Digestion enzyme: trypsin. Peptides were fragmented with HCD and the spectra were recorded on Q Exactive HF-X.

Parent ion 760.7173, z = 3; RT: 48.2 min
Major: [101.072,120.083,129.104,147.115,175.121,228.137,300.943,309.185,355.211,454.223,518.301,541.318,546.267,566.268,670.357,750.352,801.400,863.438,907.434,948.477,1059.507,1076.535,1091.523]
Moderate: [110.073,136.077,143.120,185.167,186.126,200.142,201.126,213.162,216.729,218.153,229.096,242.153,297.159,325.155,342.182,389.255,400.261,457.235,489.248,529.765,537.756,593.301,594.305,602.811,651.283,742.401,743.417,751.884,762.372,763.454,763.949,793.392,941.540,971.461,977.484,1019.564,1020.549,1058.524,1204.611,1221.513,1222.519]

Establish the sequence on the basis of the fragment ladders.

The neutral mass calculated from the precursor m/z 760.7173 and charge 3+ is 2279.130 Da.

Take water plus a proton (19.018) as the start and read the y series from the C-terminus:
y1 147.115: +128.097 = K
y2 218.153: +71.038 = A
y3 355.211: +137.058 = H
y5 541.318: +186.107 = possibly S + V (order not shown)
y6 670.357: +129.039 = E
y7 801.400: +131.043 = M
y8 948.477: +147.077 = F
y9 1076.535: +128.058 = Q
Subtracting the last y ion from MH+: 1203.60 = a stretch of undetermined residues

Take a proton (1.007) as the start and read the b series from the N-terminus:
b? 651.283: +650.276 = a stretch of undetermined residues
b? 750.352: +99.069 = V
b? 863.438: +113.086 = L/I
b? 977.484: +114.046 = N
b? 1091.523: +114.039 = N
b? 1204.611: +113.088 = L/I

Reading, N- to C-terminus: <gap 650.276>VLNNLQFME<gap 186.107>HAK (unresolved stretches are given as masses). Any L could be I.

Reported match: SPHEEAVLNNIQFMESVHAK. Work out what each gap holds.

650.276: SPHEEA, 650.266 by calculation
186.107: SV, 186.100 by calculation
Its calculated mass is 2279.100 Da, and the precursor gives 2279.130.

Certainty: near certain
Ions assigned: 101.072 imm(Q); 110.073 imm(H); 120.083 imm(F); 129.104 y1-H2O; 147.115 y1; 185.167 internal VL-CO; 200.142 y2-H2O; 201.126 y2-NH3; 213.162 internal VL; 218.153 y2; 228.137 internal LN; 229.096 internal NN; 242.153 internal IQ; 342.182 internal LNN; 355.211 y3; 489.248 b9++; 529.765 y9-H2O++; 537.756 b10-NH3++; 541.318 y5; 546.267 b10++; 602.811 b11++; 651.283 b6; 670.357 y6; 750.352 b7; 801.400 y7; 863.438 b8; 948.477 y8; 977.484 b9; 1058.524 y9-H2O; 1059.507 y9-NH3; 1076.535 y9; 1091.523 b10; 1204.611 b11